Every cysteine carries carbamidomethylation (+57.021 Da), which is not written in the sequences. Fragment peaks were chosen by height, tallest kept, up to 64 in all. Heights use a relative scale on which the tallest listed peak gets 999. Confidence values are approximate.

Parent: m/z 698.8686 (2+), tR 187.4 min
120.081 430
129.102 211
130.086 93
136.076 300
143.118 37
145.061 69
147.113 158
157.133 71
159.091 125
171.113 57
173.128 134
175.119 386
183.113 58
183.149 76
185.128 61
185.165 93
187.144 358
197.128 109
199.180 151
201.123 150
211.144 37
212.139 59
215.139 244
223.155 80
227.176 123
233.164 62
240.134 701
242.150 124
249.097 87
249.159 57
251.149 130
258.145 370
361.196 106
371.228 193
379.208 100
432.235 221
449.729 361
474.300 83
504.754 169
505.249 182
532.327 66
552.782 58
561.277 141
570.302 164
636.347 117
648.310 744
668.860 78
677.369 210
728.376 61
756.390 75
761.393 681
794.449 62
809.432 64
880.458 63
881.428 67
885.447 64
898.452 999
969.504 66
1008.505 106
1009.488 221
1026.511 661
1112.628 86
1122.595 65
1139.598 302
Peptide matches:
1) [Carbamyl]-TILQHLSEAWR (confidence 99%)
PTMs: carbamylation on the N-terminus; Chemical formula: C62H97N19O18; Monoisotopic mass: 1395.7259 Da; Mass error: -2.3 ppm; Explained intensity: 69%; Bond coverage: 10 of 10; Protein match: Pre-mRNA-processing-splicing factor 8 (PRPF8, Q6P2Q9); Location: 708-718; Order not fixed by the main ion series: none
Assigned peaks: {"y7": 898.45, "y5": 648.31, "b2-H2O": 240.13, "y6": 761.39, "y8": 1026.51, "y1": 175.12, "b2": 258.15, "y7²⁺": 449.73, "y9": 1139.60, "y8-NH3": 1009.49, "y3": 432.24, "b3": 371.23, "y8-NH3²⁺": 505.25, "y8-H2O²⁺": 504.75, "y9²⁺": 570.30, "int(IL-CO)": 199.18, "int(LS)": 201.12, "y4": 561.28, "int(LS-CO)": 173.13, "int(HL)": 251.15, "W immonium": 159.09, "int(LQ)": 242.15, "int(IL)": 227.18, "b5": 636.35, "y8-H2O": 1008.51, "y2": 361.20, "int(LQH)": 379.21, "int(HL-CO)": 223.16, "b1": 145.06, "y7-NH3": 881.43, "int(LS-H2O)": 183.11}

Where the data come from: Biological source: Homo sapiens. Experimental condition: run type: fraction series; strain: HEK293; material: cells; dose: 250 µg peptide; fraction: 04. The protease here was trypsin. The method of fragmentation was HCD.